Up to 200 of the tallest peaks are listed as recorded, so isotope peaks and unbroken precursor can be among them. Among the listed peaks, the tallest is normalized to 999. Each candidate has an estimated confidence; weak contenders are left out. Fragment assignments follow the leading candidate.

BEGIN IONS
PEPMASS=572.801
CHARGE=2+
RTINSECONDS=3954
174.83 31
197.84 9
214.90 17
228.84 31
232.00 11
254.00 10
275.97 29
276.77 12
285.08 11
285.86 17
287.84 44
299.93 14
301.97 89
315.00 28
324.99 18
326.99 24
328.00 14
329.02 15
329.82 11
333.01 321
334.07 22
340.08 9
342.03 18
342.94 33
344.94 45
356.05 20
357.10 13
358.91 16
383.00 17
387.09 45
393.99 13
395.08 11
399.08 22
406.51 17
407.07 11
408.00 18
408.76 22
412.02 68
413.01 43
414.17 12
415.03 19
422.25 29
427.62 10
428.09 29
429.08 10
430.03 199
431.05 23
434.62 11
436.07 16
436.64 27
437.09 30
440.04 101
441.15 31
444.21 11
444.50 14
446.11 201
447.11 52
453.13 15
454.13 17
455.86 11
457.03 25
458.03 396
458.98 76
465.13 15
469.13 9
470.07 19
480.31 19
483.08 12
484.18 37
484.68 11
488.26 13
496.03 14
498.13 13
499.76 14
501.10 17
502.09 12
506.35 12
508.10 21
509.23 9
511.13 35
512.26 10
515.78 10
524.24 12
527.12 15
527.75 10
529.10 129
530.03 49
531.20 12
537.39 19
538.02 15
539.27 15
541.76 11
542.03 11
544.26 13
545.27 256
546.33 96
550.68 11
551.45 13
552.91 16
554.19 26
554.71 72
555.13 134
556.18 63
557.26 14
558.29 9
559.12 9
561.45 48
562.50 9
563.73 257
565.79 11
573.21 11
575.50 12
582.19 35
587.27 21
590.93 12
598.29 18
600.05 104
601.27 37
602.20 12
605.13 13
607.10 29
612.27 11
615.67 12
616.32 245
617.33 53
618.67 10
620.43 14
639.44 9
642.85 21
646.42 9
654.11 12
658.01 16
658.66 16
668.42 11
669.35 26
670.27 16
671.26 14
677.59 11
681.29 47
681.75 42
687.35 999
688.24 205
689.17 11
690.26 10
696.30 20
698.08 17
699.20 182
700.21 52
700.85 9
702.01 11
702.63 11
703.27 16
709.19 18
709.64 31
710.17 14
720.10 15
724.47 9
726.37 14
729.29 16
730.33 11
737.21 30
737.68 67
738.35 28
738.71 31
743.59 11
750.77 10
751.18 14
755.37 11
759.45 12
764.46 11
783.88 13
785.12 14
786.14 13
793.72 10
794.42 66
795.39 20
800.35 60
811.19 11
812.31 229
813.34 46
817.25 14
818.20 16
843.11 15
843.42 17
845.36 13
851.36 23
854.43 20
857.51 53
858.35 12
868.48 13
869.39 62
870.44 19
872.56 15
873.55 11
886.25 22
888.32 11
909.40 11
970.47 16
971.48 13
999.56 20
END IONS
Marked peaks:
275.97 → y2 +TR
333.01 → y3 +G
446.11 → y4 +L
545.27 → y5 +V
616.32 → y6 +A
687.35 → y7 +A
800.35 → y8 +I
344.94 → b4
458.03 → b5 +I
529.10 → b6 +A
600.05 → b7 +A
699.20 → b8 +V
812.31 → b9 +L
869.39 → b10 +G
669.35 → y7-H2O
326.99 → b4-H2O
440.04 → b5-H2O
511.13 → b6-H2O
582.19 → b7-H2O
681.29 → b8-H2O
851.36 → b10-H2O
430.03 → a5
563.73 → p-H2O^2
441.15 → b5-H2O+i
447.11 → y4+i
458.98 → b5+i
512.26 → b6-H2O+i
530.03 → b6+i
546.33 → y5+i
617.33 → y6+i
688.24 → y7+i
700.21 → b8+i
813.34 → b9+i
870.44 → b10+i
Possible peptides:
1) DGDGIAAVLGTR, high, 99%
Modifications: none | Formula: C47H81N15O18 | Monoisotopic mass: 1143.5884 Da | Cleavages seen: 7 of 11 | Observed mass: 1143.587 Da

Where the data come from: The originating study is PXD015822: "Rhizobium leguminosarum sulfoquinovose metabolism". Organism(s): Rhizobium cf. leguminosarum. Sample conditions: material: whole cell lysate; treatment: sulfoquinovose. Proteolytic enzyme: trypsin. Instrument: LTQ Orbitrap Elite, CID. Fragment m/z values are accurate only to about 0.5.